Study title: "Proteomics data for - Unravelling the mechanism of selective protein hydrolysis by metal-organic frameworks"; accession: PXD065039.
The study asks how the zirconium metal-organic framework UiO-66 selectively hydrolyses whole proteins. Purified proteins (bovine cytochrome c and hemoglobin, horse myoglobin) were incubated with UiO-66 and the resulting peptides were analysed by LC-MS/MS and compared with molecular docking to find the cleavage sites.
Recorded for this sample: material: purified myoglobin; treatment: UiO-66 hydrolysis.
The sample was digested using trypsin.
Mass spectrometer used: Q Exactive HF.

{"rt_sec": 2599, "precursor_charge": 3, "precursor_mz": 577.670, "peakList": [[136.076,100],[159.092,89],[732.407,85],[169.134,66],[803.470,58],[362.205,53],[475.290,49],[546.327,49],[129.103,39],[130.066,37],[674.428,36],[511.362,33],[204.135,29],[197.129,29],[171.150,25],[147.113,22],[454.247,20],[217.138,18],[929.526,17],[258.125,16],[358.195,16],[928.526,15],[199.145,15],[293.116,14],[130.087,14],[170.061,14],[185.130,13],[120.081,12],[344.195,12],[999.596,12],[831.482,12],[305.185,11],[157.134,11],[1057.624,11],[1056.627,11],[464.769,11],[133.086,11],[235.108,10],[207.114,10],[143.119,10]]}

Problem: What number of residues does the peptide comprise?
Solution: Residues: 16.

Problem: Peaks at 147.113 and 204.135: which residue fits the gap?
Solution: The separation is 57.022, consistent with glycine (G) at residue mass 57.021.

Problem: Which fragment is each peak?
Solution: 129.103 y1-H2O; 130.087 y1-NH3; 136.076 Imm-Y; 147.113 y1; 157.134 internal-LA-CO; 159.092 Imm-W; 169.134 internal-PV-CO; 171.150 internal-VV-CO; 185.130 internal-LA; 197.129 internal-PV; 199.145 internal-VV; 204.135 y2; 207.114 internal-AY-CO; 235.108 internal-AY; 258.125 internal-WA; 293.116 internal-YE; 305.185 y3; 344.195 y4-H2O; 358.195 y7-NH3++; 362.205 y4; 454.247 internal-PVWA; 464.769 y9++; 475.290 y5; 511.362 b5; 546.327 y6; 674.428 b6; 732.407 y7; 803.470 b7; 831.482 y8; 928.526 y9; 929.526 y9 isotope; 999.596 b9

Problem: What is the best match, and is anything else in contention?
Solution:
1. KVVLAYEPVWAIGTGK, 0.99